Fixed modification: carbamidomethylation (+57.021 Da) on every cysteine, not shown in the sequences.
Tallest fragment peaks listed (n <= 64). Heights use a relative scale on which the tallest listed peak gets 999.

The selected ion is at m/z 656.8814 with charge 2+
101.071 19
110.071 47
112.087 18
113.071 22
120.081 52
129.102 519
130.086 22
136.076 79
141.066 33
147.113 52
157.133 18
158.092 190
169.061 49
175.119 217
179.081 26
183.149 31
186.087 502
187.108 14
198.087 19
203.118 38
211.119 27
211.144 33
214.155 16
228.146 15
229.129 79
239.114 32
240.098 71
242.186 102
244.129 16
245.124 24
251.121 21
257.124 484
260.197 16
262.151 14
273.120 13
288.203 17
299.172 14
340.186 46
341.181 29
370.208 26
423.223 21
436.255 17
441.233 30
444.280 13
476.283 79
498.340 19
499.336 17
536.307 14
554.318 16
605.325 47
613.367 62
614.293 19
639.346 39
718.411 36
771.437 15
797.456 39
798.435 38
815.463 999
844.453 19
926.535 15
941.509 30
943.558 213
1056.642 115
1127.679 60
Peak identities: [(175.119, "y1 +R"), (262.151, "y2 +S"), (476.283, "y4 +TL"), (605.325, "y5 +E"), (718.411, "y6 +L"), (815.463, "y7 +P"), (943.558, "y8 +K"), (1056.642, "y9 +L"), (1127.679, "y10 +A"), (186.087, "b2 +NA"), (257.124, "b3 +A"), (370.208, "b4 +L"), (245.124, "y2-NH3"), (797.456, "y7-H2O"), (798.435, "y7-NH3"), (926.535, "y8-NH3"), (169.061, "b2-NH3"), (239.114, "b3-H2O"), (240.098, "b3-NH3"), (158.092, "a2"), (229.129, "a3"), (183.149, "int PL-CO"), (211.144, "int PL"), (242.186, "int LK"), (340.186, "int PLE"), (441.233, "int PLET"), (554.318, "int PLETL"), (112.087, "imm(R-NH3)")]
Hits:
* NAALKPLETLSR	0.99
Chemical formula: C57H101N17O18
Theoretical neutral mass: 1311.7510 Da
Precursor mass error: -2.1 ppm
Cleavages seen: 9 of 11
Taxon: Homo sapiens
Measured neutral mass: 1311.748 Da

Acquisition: The specimen is from Homo sapiens. Sample details: clinical group: histologically normal; time: adult; material: monocytes; extract: basic reversed-phase peptide fractionation; method: basic reversed-phase fractionation, LTQ Orbitrap Velos; fraction: 24. Fragment ions were generated by HCD.